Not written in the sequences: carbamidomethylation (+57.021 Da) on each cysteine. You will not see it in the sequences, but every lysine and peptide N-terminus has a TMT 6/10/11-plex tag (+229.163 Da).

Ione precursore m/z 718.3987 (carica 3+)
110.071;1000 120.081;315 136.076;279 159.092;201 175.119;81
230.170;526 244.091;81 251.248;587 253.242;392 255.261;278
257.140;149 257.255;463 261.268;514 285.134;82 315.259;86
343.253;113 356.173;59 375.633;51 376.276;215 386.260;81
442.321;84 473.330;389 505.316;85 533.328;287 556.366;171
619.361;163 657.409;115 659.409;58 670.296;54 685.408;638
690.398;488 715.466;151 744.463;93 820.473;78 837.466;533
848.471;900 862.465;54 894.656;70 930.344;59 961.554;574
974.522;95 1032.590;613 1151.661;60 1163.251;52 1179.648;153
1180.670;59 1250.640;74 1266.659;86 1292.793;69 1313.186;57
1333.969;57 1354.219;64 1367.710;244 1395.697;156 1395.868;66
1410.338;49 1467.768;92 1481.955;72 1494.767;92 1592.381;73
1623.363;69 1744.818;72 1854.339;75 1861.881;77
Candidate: LVNEYLAFHFANEK
Reliability: almost certain
Modified residues: only the fixed ones; Formula: C96[13C]8H155N21[15N]2O26; Error: +0.9 ppm; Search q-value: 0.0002; Neutral mass: 2152.174 Da
What each peak is: 110.071 imm(H), 120.081 imm(F), 136.076 imm(Y), 230.170 cleaved tag, 244.091 NE internal, 257.140 FH-28 internal, 285.134 FH internal, 315.259 a1, 343.253 b1, 356.173 AFH internal, 376.276 y1, 442.321 b2, 505.316 y2, 556.366 b3, 619.361 y3, 657.409 a4, 685.408 b4, 690.398 y4, 820.473 a5, 837.466 y5, 848.471 b5, 961.554 b6, 974.522 y6, 1032.590 b7, 1151.661 a8, 1179.648 b8

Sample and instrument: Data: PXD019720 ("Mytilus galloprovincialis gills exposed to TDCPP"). The sample was prepared from Mytilus galloprovincialis. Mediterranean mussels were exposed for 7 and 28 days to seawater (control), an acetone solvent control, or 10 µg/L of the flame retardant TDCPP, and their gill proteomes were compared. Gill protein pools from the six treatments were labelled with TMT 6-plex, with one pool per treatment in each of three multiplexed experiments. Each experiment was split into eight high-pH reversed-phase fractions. Recorded for this sample: run type: fraction series; material: gills; mixed conditions: control, solvent control (acetone) and TDCPP 10 µg/L at 7 and 28 days; extract: high pH reversed-phase peptide fraction; fraction: fraction 6. The digest was prepared with trypsin. Source instrument: LTQ Orbitrap Elite.